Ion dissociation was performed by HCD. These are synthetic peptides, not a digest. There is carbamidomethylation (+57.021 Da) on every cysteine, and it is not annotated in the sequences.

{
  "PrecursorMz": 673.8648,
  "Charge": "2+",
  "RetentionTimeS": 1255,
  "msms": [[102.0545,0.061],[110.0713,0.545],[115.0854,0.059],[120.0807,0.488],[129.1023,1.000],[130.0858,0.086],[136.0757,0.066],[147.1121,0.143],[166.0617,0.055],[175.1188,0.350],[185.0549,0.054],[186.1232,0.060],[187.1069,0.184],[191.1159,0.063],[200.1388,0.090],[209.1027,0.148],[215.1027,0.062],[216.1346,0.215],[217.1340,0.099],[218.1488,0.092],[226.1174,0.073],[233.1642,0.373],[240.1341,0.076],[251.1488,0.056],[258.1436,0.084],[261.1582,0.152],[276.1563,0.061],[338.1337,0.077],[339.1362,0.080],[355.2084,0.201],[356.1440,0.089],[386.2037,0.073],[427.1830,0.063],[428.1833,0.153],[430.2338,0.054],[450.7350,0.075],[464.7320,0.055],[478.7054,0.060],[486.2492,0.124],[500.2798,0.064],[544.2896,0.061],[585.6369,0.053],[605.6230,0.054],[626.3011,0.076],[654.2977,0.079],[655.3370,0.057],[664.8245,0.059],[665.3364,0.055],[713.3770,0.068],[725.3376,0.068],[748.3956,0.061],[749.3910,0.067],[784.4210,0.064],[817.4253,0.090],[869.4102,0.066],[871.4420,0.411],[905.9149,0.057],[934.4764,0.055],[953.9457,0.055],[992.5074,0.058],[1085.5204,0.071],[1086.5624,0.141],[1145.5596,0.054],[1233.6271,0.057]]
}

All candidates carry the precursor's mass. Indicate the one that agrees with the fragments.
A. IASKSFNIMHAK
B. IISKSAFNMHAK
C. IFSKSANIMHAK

IFSKSANIMHAK (C).

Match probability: 99%
Fragment matches: {"110.07": "immonium H", "120.08": "immonium F", "129.10": "y1-H2O", "130.09": "y1-NH3", "147.11": "y1", "200.14": "y2-H2O", "218.15": "y2", "233.16": "a2", "261.16": "b2", "355.21": "y3", "386.20": "internal SANI", "486.25": "y4", "500.28": "y9^2", "713.38": "y6", "748.40": "b7", "784.42": "y7", "871.44": "y8", "992.51": "b9", "1086.56": "y10", "1233.63": "y11"}